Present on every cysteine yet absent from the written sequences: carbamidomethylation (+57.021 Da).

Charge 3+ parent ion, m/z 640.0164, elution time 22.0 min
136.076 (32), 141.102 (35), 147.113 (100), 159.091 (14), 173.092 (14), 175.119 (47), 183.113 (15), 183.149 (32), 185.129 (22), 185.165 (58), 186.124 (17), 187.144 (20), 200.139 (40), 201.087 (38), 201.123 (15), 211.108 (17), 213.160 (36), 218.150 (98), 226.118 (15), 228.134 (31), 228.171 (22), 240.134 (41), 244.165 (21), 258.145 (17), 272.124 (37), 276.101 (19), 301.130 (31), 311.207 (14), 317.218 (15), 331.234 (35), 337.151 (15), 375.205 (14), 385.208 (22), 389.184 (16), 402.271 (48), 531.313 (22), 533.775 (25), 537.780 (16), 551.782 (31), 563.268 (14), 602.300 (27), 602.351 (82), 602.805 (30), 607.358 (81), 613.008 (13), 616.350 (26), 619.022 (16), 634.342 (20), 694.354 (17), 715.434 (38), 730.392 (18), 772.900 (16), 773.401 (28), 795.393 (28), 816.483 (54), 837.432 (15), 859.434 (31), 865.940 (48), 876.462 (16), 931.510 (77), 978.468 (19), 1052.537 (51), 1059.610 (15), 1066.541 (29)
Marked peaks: y1 (147.113), internal AE-CO (173.092), internal IA (185.129), y2-H2O (200.139), internal AE (201.087), y2-NH3 (201.123), y2 (218.150), internal LN (228.134), b2 (228.171), internal EK-H2O (240.134), internal EK (258.145), internal AEA (272.124), internal M(ox)Q (276.101), b3-CH4SO (311.207), y3 (331.234), b3 (375.205), internal IAEA (385.208), internal M(ox)QL (389.184), y4 (402.271), y5 (531.313), b9++ (551.782), b10++ (602.300), y6 (602.351), b10++ isotope (602.805), b5 (616.350), parent-NH3+++ (634.342), y7 (715.434), b6 (730.392), y8 (816.483), y15-NH3++ (837.432), b7 (859.434), y9 (931.510), y10 (1059.610)
Rank 1: KVM(ox)QLNEKDTIAEALAK (confident, 99%)
Formula: C82H144N22O28S | Calculated mass: 1917.0241 Da | Precursor mass error: +1.7 ppm | Cleavages seen: 14 of 16 | From protein: Glycerol-3-phosphate repressor protein (glpR, B6ER10) | Taxon: Aliivibrio salmonicida | Stretches of unproven order: K1-V2, Q4-L5

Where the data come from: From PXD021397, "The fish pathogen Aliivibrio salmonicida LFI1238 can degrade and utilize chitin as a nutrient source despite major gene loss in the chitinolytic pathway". Organism: Aliivibrio salmonicida LFI1238. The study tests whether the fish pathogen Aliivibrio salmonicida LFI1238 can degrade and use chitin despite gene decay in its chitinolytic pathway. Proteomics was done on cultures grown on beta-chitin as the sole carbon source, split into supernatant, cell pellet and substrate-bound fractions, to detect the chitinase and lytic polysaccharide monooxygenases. The sample: strain: LFI1238; medium: minimal medium with 1% beta-chitin as sole carbon source; time: mid-exponential phase. Peptides were generated by digestion with trypsin. Spectra from Q Exactive, fragmentation method HCD.